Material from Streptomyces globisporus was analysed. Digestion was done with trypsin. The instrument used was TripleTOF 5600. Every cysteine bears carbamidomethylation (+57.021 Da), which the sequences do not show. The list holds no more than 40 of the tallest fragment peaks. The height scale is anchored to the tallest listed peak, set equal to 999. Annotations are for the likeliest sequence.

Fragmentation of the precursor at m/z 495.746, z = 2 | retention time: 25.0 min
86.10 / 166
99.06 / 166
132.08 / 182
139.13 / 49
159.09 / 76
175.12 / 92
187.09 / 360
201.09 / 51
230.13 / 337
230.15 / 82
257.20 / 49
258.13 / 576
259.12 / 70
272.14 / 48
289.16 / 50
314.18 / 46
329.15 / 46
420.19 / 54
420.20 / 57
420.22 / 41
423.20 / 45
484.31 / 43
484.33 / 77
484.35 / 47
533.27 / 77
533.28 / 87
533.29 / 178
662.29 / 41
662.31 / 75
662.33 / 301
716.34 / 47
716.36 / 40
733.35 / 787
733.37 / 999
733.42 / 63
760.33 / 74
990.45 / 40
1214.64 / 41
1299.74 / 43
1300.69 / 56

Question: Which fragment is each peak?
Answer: {"y1": 175.12, "y2": 289.16, "y3": 420.20, "y4": 533.29, "y5": 662.33, "y6": 733.37, "b2": 258.13, "y2-17": 272.14, "y6-17": 716.34, "a2": 230.13, "Imm-L/I": 86.10, "Imm-W": 159.09}

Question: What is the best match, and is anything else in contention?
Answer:
* AWAELMNR: 99%

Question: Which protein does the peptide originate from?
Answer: Epoxide hydrolase (Q8GMH6), residues 156 to 163.

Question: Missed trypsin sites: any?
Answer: No missed sites.